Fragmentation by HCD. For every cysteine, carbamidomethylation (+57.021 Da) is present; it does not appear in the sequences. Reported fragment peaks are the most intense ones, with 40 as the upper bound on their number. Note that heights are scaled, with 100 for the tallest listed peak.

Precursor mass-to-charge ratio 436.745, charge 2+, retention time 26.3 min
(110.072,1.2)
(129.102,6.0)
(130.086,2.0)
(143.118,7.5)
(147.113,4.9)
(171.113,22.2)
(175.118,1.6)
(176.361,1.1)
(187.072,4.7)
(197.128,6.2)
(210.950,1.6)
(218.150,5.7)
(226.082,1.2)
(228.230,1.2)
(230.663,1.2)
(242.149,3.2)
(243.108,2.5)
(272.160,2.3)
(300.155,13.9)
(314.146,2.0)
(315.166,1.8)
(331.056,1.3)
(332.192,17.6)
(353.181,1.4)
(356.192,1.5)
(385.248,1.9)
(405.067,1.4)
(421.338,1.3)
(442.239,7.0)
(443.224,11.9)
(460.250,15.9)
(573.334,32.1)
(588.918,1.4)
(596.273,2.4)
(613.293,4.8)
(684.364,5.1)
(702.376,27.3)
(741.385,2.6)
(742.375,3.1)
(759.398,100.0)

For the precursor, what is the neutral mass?
Result 871.475 Da; calc: (m/z − 1.00728) × 2.

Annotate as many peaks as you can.
147.113 (y1), 218.150 (y2), 332.192 (y3), 460.250 (y4), 573.334 (y5), 702.376 (y6), 759.398 (y7), 171.113 (b2), 300.155 (b3), 129.102 (y1-H2O), 130.086 (y1-NH3), 315.166 (y3-NH3), 442.239 (y4-H2O), 443.224 (y4-NH3), 684.364 (y6-H2O), 741.385 (y7-H2O), 742.375 (y7-NH3), 143.118 (a2), 272.160 (a3), 187.072 (int(GE)), 242.149 (int(IQ)), 243.108 (int(QN)), 314.146 (int(QNA)), 356.192 (int(IQN))

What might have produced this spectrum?
LGEIQNAK [99%]

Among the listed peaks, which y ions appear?
y1, y2, y3, y4, y5, y6 and y7.

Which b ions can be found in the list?
b2 and b3.